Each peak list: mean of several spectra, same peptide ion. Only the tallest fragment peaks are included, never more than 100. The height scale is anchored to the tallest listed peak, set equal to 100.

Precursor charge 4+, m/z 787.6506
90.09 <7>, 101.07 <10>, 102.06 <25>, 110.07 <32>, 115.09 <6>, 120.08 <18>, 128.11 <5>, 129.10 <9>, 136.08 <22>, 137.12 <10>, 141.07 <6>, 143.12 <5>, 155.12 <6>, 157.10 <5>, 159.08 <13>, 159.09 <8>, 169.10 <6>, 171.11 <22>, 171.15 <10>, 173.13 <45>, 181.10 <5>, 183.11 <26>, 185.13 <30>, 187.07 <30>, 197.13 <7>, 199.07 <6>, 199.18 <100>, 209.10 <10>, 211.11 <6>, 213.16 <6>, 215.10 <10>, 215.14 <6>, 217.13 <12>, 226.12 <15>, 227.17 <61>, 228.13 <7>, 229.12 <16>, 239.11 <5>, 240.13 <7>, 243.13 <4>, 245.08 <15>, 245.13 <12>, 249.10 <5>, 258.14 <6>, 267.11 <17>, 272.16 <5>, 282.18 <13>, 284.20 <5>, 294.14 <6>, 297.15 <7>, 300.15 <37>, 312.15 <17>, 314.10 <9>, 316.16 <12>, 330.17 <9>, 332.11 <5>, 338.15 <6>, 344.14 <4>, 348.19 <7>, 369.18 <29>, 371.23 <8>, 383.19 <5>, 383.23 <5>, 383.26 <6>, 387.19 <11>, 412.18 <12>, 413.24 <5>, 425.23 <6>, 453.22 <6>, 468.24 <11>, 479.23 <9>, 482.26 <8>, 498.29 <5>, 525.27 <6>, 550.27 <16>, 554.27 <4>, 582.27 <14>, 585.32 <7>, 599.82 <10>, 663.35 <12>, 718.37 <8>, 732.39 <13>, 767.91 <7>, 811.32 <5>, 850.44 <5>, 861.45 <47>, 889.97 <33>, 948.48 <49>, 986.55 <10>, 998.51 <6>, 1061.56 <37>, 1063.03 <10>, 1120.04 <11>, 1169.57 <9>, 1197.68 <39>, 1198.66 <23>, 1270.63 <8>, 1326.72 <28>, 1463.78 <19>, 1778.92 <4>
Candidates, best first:
- ILIGEVTVVDESEPF[Deamidated]AHEK[Deamidated]LSPTLAMYR[Deamidated] - uncertain
Fragment ions:
mz,ion
227.17,b2
159.08,y1-NH3
369.18,y6-H2O++
1463.78,b14-H2O
199.18,a2
284.20,int LIG
300.15,int IGE
312.15,int EVT-H2O
314.10,int DES-H2O
316.16,int LAM
330.17,int EVT
332.11,int DES
338.15,int AHE
344.14,int VDE
383.23,int PTLA
387.19,int GEVT
413.24,int LIGE
479.23,int LAMY
102.06,immonium E
110.07,immonium H
120.08,immonium F
136.08,immonium Y

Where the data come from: The sample was obtained from Escherichia coli. Fragment ions were generated by HCD.